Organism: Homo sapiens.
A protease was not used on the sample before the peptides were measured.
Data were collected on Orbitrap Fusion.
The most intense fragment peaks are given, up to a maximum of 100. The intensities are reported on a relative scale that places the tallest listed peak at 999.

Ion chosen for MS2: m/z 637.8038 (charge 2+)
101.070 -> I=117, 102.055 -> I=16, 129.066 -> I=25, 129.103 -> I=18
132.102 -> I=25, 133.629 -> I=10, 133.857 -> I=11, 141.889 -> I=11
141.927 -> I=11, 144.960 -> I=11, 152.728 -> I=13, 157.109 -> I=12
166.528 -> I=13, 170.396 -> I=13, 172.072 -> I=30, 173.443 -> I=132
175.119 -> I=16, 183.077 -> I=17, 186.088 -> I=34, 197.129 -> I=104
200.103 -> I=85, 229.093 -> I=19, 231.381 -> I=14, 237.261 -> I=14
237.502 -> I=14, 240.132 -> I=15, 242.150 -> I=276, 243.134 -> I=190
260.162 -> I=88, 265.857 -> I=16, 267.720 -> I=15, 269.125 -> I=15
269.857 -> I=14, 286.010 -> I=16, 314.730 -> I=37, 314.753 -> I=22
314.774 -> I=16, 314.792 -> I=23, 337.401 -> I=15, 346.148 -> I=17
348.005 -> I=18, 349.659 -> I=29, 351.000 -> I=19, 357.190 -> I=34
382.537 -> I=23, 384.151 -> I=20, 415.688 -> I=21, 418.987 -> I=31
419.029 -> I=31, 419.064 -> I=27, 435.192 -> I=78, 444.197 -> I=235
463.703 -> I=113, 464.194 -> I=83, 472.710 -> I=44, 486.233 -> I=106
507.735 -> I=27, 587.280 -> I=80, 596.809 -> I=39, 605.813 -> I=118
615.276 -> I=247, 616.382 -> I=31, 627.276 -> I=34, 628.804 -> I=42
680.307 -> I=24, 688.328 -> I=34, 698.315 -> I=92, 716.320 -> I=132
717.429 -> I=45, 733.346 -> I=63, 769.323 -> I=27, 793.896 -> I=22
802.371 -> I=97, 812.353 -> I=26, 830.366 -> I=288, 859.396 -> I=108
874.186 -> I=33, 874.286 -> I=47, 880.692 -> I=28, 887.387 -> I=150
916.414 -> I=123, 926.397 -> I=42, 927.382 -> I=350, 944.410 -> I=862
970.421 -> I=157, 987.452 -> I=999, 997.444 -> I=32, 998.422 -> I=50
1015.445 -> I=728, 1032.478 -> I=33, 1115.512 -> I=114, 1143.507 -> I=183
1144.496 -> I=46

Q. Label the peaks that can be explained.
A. 101.070 immonium Q; 102.055 immonium E; 129.066 internal-GA; 132.102 y1; 172.072 internal-NG; 186.088 internal-GGA; 200.103 internal-AQ; 229.093 internal-NGG; 242.150 y2-H2O; 243.134 y2-NH3; 260.162 y2; 269.125 b2-NH3; 349.659 b6-H2O^2; 357.190 b3; 415.688 b7^2; 435.192 b8-H2O^2; 444.197 b8^2; 463.703 b9-H2O^2; 464.194 b9-NH3^2; 472.710 b9^2; 486.233 b4; 587.280 a5; 615.276 b5; 628.804 parent-H2O^2; 688.328 a6; 698.315 b6-H2O; 716.320 b6; 802.371 a7; 812.353 b7-H2O; 830.366 b7; 859.396 a8; 887.387 b8; 916.414 a9; 926.397 b9-H2O; 927.382 b9-NH3; 944.410 b9; 987.452 a10; 997.444 b10-H2O; 998.422 b10-NH3; 1015.445 b10; 1115.512 a11; 1143.507 b11

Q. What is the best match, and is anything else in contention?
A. REAEETNGGAQI
Posterior probability: 0.99
Also possible: none